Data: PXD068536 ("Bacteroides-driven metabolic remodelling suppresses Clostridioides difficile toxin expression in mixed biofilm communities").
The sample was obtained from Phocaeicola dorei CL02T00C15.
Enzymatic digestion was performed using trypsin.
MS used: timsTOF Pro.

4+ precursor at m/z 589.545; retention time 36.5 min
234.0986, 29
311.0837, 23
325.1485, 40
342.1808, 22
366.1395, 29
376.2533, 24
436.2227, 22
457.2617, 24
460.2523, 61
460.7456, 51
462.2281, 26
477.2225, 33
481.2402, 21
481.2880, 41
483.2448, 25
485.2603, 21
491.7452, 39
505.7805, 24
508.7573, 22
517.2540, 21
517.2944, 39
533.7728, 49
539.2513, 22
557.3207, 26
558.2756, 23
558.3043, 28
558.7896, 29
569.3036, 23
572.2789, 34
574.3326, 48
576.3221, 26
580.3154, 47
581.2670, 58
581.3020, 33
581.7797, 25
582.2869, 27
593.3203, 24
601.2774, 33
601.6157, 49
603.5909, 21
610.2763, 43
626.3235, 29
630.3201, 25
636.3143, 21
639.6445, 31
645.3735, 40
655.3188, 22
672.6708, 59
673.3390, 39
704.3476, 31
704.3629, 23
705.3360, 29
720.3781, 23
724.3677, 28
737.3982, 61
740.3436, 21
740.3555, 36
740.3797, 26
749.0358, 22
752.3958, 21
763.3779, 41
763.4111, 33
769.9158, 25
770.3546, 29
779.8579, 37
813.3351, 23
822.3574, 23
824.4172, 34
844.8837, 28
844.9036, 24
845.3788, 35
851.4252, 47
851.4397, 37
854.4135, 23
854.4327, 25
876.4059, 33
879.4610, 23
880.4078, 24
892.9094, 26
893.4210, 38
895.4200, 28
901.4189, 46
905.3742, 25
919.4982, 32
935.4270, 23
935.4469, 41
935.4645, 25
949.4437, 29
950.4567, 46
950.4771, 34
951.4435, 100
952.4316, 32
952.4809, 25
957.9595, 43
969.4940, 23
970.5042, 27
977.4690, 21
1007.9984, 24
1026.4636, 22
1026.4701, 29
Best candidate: NNIVLLMGHGNPDENYNANKK
Est. probability: 0.90
Elemental formula: C100H159N31O33S | Calculated mass: 2354.1437 Da | Bonds covered: 7 of 20 | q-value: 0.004 | Residues whose order the peaks leave open: N1-I3, M7-E14, N17-K21
Fragment matches: {"325.1485": "b3-NH3", "342.1808": "b3", "539.2513": "y9-H2O++", "574.3326": "y5", "601.2774": "y16+++", "601.6157": "y16+++ isotope", "720.3781": "y6-NH3", "737.3982": "y6", "770.3546": "y14-H2O++", "844.8837": "y15++", "845.3788": "y15++ isotope", "851.4397": "y7", "892.9094": "y16-NH3++", "901.4189": "y16++", "949.4437": "y17-NH3++", "957.9595": "y17++"}